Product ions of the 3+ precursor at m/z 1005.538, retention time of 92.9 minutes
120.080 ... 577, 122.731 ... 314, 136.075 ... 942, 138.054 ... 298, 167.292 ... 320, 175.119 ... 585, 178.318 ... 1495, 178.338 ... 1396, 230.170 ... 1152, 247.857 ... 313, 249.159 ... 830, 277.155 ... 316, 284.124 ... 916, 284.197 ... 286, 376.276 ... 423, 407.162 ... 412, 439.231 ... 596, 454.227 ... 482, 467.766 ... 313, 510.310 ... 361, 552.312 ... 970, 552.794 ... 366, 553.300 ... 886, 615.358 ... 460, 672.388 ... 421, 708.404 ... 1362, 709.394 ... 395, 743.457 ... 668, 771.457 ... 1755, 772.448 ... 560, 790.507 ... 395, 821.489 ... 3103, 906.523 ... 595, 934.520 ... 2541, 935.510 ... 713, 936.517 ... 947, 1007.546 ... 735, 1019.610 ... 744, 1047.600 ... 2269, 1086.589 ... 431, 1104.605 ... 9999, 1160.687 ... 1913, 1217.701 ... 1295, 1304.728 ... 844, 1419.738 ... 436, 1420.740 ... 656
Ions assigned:
* 120.080 = Imm-F
* 136.075 = Imm-Y
* 175.119 = y1
* 230.170 = whole tag
* 249.159 = YI-CO internal
* 277.155 = YI internal
* 284.124 = PAD internal
* 284.197 = IIG internal
* 439.231 = y3
* 454.227 = PADLG internal
* 467.766 = b7^2
* 552.312 = y4
* 553.300 = PADLGV internal
* 615.358 = b4
* 672.388 = b5
* 708.404 = y6
* 743.457 = a6
* 771.457 = b6
* 821.489 = y7
* 906.523 = a7
* 934.520 = b7
* 936.517 = y8
* 1007.546 = y9
* 1019.610 = a8
* 1047.600 = b8
* 1086.589 = y10-H2O
* 1104.605 = y10
* 1160.687 = b9
* 1217.701 = b10
* 1304.728 = b11
* 1419.738 = y13
* 1420.740 = b26^2
Top hit: AADK(+229.16)GVYIIGSSGFDSIPADLGVIYTR
Confidence: 0.99
Mods: a TMT 6/10/11-plex tag on K4
Formula: C134[13C]4H217N32[15N]O42
Intensity explained: 84%
Bond coverage: 17 of 26
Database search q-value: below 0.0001
Protein match: Saccharopine dehydrogenase-like oxidoreductase (SCCPDH, Q8NBX0)
Residues: 141-167
Taxon: Homo sapiens

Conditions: Biological source: Homo sapiens. The digestion used trypsin. Acquisition details: instrument Orbitrap Fusion Lumos, fragmentation HCD.